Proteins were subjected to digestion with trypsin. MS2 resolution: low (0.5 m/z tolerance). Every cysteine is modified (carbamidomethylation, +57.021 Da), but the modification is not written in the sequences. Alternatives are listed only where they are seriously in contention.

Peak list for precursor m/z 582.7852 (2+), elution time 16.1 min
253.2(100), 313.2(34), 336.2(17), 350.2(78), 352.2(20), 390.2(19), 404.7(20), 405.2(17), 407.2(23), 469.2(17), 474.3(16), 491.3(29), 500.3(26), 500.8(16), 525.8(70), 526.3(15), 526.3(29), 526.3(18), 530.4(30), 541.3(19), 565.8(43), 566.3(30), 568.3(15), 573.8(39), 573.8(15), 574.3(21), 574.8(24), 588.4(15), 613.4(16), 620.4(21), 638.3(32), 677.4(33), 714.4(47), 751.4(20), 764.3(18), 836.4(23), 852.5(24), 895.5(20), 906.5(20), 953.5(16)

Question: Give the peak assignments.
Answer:
ion	m/z
y2	253.2
y9++	525.8
b6	714.4
precursor-H2O++	573.8
b3	313.2
b9++	500.3
y7	852.5
b7++	407.2
y3	352.2
y6	751.4
b8-NH3	895.5
y8	953.5
y5	588.4

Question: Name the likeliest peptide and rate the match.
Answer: NPTTYHVVSF
Confidence in the match: firm, 99%

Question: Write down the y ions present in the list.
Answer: y2, y3, y5, y6, y7, y8 and y9.